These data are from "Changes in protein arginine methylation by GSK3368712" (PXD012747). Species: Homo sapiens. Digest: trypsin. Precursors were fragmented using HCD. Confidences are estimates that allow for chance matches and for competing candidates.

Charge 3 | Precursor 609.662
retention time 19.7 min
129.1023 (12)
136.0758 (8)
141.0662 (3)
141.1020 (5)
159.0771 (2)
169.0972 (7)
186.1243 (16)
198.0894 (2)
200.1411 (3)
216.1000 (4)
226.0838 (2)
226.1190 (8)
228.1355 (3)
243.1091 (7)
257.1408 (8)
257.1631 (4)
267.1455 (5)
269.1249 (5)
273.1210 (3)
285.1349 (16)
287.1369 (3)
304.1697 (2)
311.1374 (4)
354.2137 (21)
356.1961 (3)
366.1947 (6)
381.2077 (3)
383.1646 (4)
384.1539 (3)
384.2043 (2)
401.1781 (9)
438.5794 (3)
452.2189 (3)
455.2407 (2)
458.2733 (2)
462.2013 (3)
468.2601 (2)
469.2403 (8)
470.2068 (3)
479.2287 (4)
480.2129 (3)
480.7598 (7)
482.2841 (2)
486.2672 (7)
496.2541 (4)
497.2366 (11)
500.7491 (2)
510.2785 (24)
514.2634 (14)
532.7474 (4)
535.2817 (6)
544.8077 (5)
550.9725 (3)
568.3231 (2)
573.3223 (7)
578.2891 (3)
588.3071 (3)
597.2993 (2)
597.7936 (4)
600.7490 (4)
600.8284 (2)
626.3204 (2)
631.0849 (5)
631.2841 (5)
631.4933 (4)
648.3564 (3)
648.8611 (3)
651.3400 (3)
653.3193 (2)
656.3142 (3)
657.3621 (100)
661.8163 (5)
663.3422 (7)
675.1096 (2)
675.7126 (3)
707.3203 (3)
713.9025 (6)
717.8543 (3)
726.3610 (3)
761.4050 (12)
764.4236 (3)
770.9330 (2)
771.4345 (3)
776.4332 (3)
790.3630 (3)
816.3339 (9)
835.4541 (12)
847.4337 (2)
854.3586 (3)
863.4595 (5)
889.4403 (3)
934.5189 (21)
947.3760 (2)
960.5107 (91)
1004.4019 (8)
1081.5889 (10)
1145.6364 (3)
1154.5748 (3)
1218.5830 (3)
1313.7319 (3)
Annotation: 657.3621 (y13^2) | 960.5107 (y9) | 354.2137 (internal-PAGK) | 186.1243 (internal-GK) | 514.2634 (b5) | 497.2366 (b5-NH3) | 401.1781 (b4) | 226.1190 (internal-PAG) | 486.2672 (a5) | 573.3223 (y11^2) | 243.1091 (internal-QN) | 663.3422 (y6) | 169.0972 (internal-PA) | 480.7598 (y9^2) | 535.2817 (y5) | 713.9025 (y14^2) | 863.4595 (y8) | 141.1020 (internal-PA-CO) | 544.8077 (y10^2) | 269.1249 (b3-H2O) | 257.1631 (internal-AGK) | 496.2541 (b5-H2O) | 383.1646 (b4-H2O) | 1145.6364 (y11) | 200.1411 (internal-NI-CO) | 384.1539 (b4-NH3) | 356.1961 (internal-QNI) | 648.8611 (y13-H2O^2 M+1) | 776.4332 (y7) | 771.4345 (y15^2 M+1) | 141.0662 (b2-H2O) | 287.1369 (b3) | 228.1355 (internal-NI) | 648.3564 (y13-H2O^2) | 1313.7319 (y13) | 770.9330 (y15^2) | 159.0771 (b2)
Possible sequences:
1) GTQNIPAGKPSLQTSSAR[Methyl] (very strong)
PTMs: methylation on R18
Molecular formula: C76H131N25O27
Explained intensity: 57%
Backbone bonds with an ion: 11 of 17
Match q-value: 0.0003
Protein: Transcriptional repressor p66-alpha (GATAD2A, Q86YP4)
Order not fixed by the main ion series: G1-T2, P6-A7, T14-R18
Looks chimeric with: HFVALSTNTTK [z=2] - 285.1349 (b2) | 384.2043 (b3) | 455.2407 (b4) | 568.3231 (b5) | 835.4541 (y8) | 934.5189 (y9) | 1081.5889 (y10)